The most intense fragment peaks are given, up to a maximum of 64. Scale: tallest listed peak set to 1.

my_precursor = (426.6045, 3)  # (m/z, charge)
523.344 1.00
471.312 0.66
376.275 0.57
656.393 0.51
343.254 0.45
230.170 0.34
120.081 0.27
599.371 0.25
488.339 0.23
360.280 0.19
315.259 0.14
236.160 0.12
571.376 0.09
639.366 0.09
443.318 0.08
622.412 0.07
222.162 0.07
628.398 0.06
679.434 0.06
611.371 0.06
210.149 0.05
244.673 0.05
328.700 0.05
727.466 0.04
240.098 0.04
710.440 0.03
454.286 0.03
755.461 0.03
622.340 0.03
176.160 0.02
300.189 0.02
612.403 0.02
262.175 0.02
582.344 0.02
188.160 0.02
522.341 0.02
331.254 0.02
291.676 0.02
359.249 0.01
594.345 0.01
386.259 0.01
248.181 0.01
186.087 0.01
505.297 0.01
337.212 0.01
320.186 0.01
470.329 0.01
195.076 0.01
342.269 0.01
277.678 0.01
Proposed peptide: (+229.16)-LQQGVFK(+229.16), 99%
Chemical formula: C54[13C]8H102N12[15N]2O14
Explained intensity: 80%
Bond coverage: 6 of 6
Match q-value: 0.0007
Order taken from the database: none
Identified fragments:
523.344 1.00 y2
471.312 0.66 b2
376.275 0.57 y1
656.393 0.51 b4
343.254 0.45 b1
230.170 0.34 cleaved tag
120.081 0.27 Imm-F
599.371 0.25 b3
488.339 0.23 unknown
360.280 0.19 unknown
315.259 0.14 a1
236.160 0.12 unknown
571.376 0.09 a3
639.366 0.09 b4-NH3
443.318 0.08 a2
622.412 0.07 y3
222.162 0.07 unknown
628.398 0.06 a4
679.434 0.06 y4
611.371 0.06 unknown
210.149 0.05 unknown
244.673 0.05 unknown
328.700 0.05 unknown
727.466 0.04 a5
240.098 0.04 unknown
710.440 0.03 unknown
454.286 0.03 b2-NH3
755.461 0.03 b5
622.340 0.03 unknown
176.160 0.02 unknown
300.189 0.02 unknown
612.403 0.02 unknown
262.175 0.02 y2^2+
582.344 0.02 b3-NH3
188.160 0.02 unknown
522.341 0.02 unknown
331.254 0.02 unknown
291.676 0.02 unknown
359.249 0.01 y1-NH3
594.345 0.01 unknown
386.259 0.01 unknown
248.181 0.01 unknown
186.087 0.01 internal QG
505.297 0.01 unknown
337.212 0.01 unknown
320.186 0.01 unknown
470.329 0.01 unknown
195.076 0.01 unknown
342.269 0.01 unknown
277.678 0.01 unknown

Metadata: The sample was taken from Drosophila melanogaster. Conditions of this sample: run type: fraction series; strain: w1118; material: thorax (skeletal muscle), male; mixed conditions: age 1 week and 8 weeks; fraction: 7. Proteolytic enzyme: trypsin. Data were collected with HCD fragmentation on Orbitrap Fusion.